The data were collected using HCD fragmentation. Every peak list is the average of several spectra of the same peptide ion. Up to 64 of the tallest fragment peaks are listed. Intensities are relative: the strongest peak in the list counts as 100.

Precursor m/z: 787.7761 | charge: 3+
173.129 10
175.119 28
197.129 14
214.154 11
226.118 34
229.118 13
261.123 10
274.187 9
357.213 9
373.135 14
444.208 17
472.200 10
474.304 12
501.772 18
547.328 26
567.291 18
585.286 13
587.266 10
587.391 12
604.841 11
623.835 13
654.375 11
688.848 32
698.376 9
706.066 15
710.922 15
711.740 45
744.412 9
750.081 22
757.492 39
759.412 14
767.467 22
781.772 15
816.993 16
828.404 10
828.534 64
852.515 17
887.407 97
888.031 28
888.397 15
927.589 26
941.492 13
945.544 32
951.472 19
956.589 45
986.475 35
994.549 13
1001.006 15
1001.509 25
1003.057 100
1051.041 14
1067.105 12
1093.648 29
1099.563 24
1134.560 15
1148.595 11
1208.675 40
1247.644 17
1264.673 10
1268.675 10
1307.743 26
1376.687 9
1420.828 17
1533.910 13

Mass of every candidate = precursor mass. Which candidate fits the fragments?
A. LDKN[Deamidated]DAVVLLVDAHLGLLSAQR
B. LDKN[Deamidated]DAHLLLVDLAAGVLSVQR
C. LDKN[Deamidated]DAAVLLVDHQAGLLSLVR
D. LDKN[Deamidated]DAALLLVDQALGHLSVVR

Best fit: C
Match counts for b and y ions: 11 for A, 9 for B, 29 for C and 12 for D.

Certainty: secure, 99%
Ions assigned: {"175.119": "y1", "274.187": "y2", "474.304": "y4", "587.391": "y5", "757.492": "y7", "828.534": "y8", "956.589": "y9", "1093.648": "y10", "547.328": "y10++", "1208.675": "y11", "604.841": "y11++", "1307.743": "y12", "654.375": "y12++", "1420.828": "y13", "710.922": "y13++", "1533.910": "y14", "767.467": "y14++", "816.993": "y15++", "852.515": "y16++", "888.031": "y17++", "945.544": "y18++", "1003.057": "y19++", "1067.105": "y20++", "711.740": "y20+++", "750.081": "y21+++", "229.118": "b2", "357.213": "b3", "587.266": "b5", "828.404": "b8", "941.492": "b9", "1268.675": "b12", "994.549": "y19-NH3++", "781.772": "parent-H2O+++", "373.135": "int N[Deamidated]DAA"}